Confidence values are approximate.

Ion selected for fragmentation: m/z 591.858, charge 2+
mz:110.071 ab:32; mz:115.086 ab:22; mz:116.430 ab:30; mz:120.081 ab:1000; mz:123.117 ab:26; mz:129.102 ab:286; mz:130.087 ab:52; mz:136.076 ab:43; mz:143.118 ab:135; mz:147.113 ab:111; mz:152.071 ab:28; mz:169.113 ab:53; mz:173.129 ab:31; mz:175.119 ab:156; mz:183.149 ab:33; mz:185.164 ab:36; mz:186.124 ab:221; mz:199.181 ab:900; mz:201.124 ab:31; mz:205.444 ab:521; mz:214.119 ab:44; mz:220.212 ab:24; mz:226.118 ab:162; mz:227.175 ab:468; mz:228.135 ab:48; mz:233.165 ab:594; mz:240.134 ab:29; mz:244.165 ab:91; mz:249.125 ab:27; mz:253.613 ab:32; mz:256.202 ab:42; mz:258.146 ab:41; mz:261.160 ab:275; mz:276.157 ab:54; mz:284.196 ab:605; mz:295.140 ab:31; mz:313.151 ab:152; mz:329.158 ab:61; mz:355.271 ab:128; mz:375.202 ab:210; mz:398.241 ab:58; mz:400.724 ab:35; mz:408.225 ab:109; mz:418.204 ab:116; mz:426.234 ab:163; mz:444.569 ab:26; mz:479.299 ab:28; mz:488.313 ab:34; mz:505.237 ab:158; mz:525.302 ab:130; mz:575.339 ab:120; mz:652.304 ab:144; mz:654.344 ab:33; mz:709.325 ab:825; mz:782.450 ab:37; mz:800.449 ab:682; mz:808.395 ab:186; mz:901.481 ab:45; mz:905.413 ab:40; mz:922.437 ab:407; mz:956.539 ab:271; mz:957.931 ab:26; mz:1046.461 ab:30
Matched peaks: y1-H2O (129.102), y1-NH3 (130.087), y1 (147.113), a2 (199.181), b2 (227.175), a3 (256.202), y2-H2O (258.146), y2 (276.157), b3 (284.196), int PQS-H2O (295.140), int PQS (313.151), y7 2+ (400.724), int PQSI (426.234), y4 (488.313), int PQSIV (525.302), y5 (575.339), int PQSIVE (654.344), y7 (800.449), y9 (956.539)
Top hit: IIGVPQSIVEK (near certain, 99%)
Modifications: none
Elemental formula: C54H95N13O16
Share of listed intensity explained: 40%
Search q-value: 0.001
Neutral mass: 1181.701 Da

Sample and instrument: The sample originates from Pyrococcus furiosus. His-tag pulldown on MagneHis beads from lysed cells, acetone precipitation, SDS-PAGE with 23 gel slices, in-gel trypsin digestion, C18 nanoLC, Q Exactive HF DDA Top30; Mascot-merged results per lane. Experimental condition: material: His-tag affinity eluate from cell lysate; genotype: His-tagged rpoD (RNA polymerase subunit D); treatment: pulldown bait: His-tagged RNA polymerase; time: 12 hours growth; medium: half-strength SME with yeast extract, peptone, pyruvate; setting: 95 °C, anaerobic. Protease for the digest: trypsin. MS/MS acquired on Q Exactive HF.